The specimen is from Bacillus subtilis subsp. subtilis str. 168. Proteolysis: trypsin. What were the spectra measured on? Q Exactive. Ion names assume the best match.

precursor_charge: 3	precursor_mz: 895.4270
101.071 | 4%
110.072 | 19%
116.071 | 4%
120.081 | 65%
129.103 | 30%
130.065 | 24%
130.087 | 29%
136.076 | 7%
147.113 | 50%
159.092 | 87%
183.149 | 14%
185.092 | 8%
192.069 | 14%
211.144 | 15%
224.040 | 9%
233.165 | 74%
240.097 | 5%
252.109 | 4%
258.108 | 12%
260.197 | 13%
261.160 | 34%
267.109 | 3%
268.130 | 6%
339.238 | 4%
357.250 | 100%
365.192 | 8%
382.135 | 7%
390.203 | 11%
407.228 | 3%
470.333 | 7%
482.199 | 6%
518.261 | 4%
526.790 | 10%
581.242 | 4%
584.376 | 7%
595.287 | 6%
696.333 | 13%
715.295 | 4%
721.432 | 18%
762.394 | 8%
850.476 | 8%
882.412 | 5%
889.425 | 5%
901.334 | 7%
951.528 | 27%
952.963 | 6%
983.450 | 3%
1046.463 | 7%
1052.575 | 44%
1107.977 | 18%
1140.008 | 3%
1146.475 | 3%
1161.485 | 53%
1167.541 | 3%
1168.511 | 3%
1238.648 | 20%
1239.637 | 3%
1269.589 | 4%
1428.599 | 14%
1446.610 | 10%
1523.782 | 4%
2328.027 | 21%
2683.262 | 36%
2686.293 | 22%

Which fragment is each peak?
  101.071 Imm-Q
  110.072 Imm-H
  120.081 Imm-F
  129.103 y1-H2O
  130.087 y1-NH3
  147.113 y1
  159.092 Imm-W
  183.149 int IP-CO
  185.092 int PS
  211.144 int IP
  233.165 a2
  240.097 int EQ-H2O
  252.109 int HN
  258.108 int EQ
  260.197 y2
  261.160 b2
  267.109 int HE
  339.238 y3-H2O
  357.250 y3
  365.192 int HNI
  382.135 int DHE
  390.203 b3
  470.333 y4
  482.199 int TEHN
  518.261 b4
  526.790 y9++
  581.242 b9++
  584.376 y5
  715.295 b12-NH3++
  721.432 y6
  762.394 y13++
  850.476 y7
  889.425 parent-H2O+++
  951.528 y8
  952.963 y16++
  1046.463 b8
  1052.575 y9
  1107.977 b18++
  1161.485 b9
  1238.648 y10
  1269.589 b21++
  1428.599 b12-H2O
  1446.610 b12
  1523.782 y13
  2328.027 b19

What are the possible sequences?
1. FLEQFDHEDPSTWTTEHNIPLK: confident

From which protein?
4-hydroxy-3-methylbut-2-enyl diphosphate reductase (ispH, P54473), residues 283 to 304.